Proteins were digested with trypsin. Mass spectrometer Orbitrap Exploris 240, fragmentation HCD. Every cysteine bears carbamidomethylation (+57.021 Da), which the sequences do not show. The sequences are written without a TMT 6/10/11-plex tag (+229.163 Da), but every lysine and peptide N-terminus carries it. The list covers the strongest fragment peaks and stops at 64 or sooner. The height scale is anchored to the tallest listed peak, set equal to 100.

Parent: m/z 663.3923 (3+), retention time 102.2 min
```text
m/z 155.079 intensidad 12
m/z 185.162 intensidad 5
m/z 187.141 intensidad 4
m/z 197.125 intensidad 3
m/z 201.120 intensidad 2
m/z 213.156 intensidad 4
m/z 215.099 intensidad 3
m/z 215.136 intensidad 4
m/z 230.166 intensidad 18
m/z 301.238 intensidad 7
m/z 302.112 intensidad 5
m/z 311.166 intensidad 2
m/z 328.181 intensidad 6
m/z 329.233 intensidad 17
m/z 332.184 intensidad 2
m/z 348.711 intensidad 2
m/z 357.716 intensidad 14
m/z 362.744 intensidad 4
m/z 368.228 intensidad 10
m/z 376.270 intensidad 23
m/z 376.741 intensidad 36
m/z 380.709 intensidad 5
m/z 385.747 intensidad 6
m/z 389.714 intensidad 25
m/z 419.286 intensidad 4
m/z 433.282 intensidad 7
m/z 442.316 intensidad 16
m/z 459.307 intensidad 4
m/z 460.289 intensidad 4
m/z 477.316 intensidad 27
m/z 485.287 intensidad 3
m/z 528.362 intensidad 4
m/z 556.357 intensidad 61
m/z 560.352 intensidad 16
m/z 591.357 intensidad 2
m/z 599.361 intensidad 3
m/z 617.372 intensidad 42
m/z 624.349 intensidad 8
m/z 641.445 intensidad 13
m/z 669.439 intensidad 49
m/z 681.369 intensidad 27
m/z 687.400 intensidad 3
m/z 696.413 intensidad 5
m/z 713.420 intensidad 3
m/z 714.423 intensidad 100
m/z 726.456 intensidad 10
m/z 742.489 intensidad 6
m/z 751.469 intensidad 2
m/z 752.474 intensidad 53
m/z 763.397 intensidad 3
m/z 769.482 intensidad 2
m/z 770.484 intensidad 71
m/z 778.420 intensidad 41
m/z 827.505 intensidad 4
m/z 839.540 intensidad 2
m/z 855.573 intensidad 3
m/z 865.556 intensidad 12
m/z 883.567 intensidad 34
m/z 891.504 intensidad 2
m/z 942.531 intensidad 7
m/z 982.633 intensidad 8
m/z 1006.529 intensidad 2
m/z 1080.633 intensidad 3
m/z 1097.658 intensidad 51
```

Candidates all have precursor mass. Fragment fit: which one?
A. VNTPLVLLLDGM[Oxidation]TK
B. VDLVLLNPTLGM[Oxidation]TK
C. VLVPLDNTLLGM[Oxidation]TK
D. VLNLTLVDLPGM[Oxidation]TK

D - VLNLTLVDLPGM[Oxidation]TK.

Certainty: 0.99
Ions assigned: {"int(PG)": 155.08, "int(LV-CO)": 185.16, "int(LT-CO)": 187.14, "int(LT-H2O)": 197.13, "int(LV)": 213.16, "int(VD)": 215.10, "int(LT)": 215.14, "cleaved tag": 230.17, "a1": 301.24, "int(PGM[Oxidation])": 302.11, "int(LVD)": 328.18, "b1": 329.23, "y4-H2O++": 332.18, "y5-CH4SO++": 357.72, "y1": 376.27, "y5-H2O++": 380.71, "y5++": 389.71, "b2": 442.32, "y2-H2O": 459.31, "y2-NH3": 460.29, "y2": 477.32, "a3": 528.36, "b3": 556.36, "y3-CH4SO": 560.35, "y4-CH4SO": 617.37, "y3": 624.35, "a4": 641.45, "b4": 669.44, "y4": 681.37, "y5-CH4SO": 714.42, "a5": 742.49, "b5-H2O": 752.47, "b5": 770.48, "y5": 778.42, "y6-CH4SO": 827.51, "a6": 855.57, "b6-H2O": 865.56, "b6": 883.57, "y6": 891.50, "y7-CH4SO": 942.53, "b7": 982.63, "y7": 1006.53, "b8-NH3": 1080.63, "b8": 1097.66}